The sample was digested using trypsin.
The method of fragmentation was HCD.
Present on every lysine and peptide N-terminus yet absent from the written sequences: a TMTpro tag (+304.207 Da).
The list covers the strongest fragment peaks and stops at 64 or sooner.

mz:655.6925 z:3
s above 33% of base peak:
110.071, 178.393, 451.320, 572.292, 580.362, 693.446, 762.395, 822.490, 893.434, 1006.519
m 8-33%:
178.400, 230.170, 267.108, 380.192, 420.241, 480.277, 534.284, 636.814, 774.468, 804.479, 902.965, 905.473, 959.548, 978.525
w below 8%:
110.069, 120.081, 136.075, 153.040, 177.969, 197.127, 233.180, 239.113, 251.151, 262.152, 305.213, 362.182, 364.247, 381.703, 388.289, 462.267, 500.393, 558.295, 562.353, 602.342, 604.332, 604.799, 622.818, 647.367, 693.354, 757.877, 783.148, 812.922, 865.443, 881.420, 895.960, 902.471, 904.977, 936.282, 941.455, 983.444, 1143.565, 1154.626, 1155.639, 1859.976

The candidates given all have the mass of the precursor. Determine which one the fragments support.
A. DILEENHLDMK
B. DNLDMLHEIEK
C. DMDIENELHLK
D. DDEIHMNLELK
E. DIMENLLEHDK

B

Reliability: 99%
Interpreted peaks: 110.071 (H immonium) | 239.113 (int(HE-CO)) | 251.151 (int(LH)) | 267.108 (int(HE)) | 305.213 (cleaved tag) | 362.182 (int(LHE-H2O)) | 380.192 (int(LHE)) | 420.241 (b(1)) | 451.320 (y(1)) | 480.277 (y(5)++) | 534.284 (b(2)) | 562.353 (y(2)-H2O) | 572.292 (b(7)++) | 580.362 (y(2)) | 602.342 (y(7)++) | 636.814 (b(8)++) | 647.367 (b(3)) | 693.354 (b(9)++) | 693.446 (y(3)) | 757.877 (b(10)++) | 762.395 (b(4)) | 804.479 (y(4)-H2O) | 822.490 (y(4)) | 865.443 (a(5)) | 893.434 (b(5)) | 959.548 (y(5)) | 978.525 (a(6)) | 1006.519 (b(6))